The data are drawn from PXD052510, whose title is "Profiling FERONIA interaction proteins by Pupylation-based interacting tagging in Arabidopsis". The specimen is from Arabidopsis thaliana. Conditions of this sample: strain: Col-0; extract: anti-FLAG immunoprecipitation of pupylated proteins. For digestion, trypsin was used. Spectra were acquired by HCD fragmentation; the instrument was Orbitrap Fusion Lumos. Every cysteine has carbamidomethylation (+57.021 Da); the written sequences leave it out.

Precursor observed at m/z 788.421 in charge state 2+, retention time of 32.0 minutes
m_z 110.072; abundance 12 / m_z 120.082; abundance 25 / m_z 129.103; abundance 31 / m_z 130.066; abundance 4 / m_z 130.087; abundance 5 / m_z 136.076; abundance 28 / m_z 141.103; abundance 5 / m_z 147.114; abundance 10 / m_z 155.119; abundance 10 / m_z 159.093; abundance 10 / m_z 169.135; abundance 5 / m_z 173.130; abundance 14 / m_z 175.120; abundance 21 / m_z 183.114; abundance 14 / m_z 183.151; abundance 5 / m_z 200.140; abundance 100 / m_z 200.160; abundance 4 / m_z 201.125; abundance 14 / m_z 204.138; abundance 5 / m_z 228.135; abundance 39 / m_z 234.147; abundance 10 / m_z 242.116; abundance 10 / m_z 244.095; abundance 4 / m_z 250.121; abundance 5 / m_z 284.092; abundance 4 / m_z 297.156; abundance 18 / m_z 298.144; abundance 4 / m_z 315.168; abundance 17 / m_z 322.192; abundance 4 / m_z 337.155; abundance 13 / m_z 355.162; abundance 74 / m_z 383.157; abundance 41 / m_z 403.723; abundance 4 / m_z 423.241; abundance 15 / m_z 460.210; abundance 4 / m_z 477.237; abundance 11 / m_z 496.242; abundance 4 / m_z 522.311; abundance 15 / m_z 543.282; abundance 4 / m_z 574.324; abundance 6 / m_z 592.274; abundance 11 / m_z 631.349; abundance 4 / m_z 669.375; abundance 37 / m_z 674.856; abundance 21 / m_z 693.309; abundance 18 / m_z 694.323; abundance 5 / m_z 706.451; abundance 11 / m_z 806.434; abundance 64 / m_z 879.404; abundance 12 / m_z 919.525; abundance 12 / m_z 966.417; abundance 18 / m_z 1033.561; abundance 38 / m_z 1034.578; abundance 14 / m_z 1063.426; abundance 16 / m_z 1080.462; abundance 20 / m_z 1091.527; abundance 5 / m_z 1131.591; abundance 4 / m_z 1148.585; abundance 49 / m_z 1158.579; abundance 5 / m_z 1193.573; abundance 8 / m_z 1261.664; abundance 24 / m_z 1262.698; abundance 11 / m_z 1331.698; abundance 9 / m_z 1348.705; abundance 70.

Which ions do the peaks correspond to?
110.072	imm. H
120.082	imm. F
173.130	int. IS-CO
175.120	y_1
183.114	int. IS-H2O
200.140	a_2
201.125	int. IS
228.135	b_2
297.156	b_3-H2O
298.144	b_3-NH3
315.168	b_3
322.192	y_2
403.723	y_6^2+
423.241	y_3
522.311	y_4
543.282	b_5
631.349	y_10^2+
669.375	y_5
674.856	y_11^2+
806.434	y_6
919.525	y_7
1033.561	y_8
1148.585	y_9
1261.664	y_10
1331.698	y_11-NH3
1348.705	y_11

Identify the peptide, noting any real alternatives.
NISLDNIHFVTFR [high]

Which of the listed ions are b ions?
b2, b3 and b5.